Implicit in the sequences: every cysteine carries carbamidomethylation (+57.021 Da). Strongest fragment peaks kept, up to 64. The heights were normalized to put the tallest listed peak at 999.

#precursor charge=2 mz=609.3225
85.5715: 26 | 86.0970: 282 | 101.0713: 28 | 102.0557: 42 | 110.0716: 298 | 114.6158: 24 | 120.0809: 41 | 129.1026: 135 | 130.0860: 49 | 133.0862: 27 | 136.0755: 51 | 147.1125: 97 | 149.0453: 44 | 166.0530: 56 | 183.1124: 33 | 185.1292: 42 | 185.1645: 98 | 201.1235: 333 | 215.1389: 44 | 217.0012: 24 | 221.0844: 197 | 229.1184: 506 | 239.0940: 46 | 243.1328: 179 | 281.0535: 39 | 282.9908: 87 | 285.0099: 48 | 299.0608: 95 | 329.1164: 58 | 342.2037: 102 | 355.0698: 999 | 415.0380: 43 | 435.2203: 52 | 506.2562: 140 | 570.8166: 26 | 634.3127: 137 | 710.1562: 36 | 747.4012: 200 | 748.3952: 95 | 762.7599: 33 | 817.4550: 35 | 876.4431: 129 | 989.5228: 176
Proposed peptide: VELEIQASNSK
Estimated probability: 0.99
Mods: none
Formula: C51H88N14O20
Monoisotopic mass: 1216.6299 Da
Bonds covered: 7 of 10
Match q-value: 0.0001
Precursor neutral mass: 1216.630 Da
Interpreted peaks: 147.1125 = y(1) | 435.2203 = y(4) | 506.2562 = y(5) | 634.3127 = y(6) | 747.4012 = y(7) | 876.4431 = y(8) | 989.5228 = y(9) | 229.1184 = b(2) | 342.2037 = b(3) | 129.1026 = y(1)-H2O | 130.0860 = y(1)-NH3 | 201.1235 = a(2) | 215.1389 = EL-CO internal | 243.1328 = EL internal | 86.0970 = Imm-L/I | 101.0713 = Imm-Q | 102.0557 = Imm-E

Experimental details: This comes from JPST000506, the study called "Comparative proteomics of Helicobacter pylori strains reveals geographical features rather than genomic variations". The sample: organism: Helicobacter pylori. Protease: trypsin.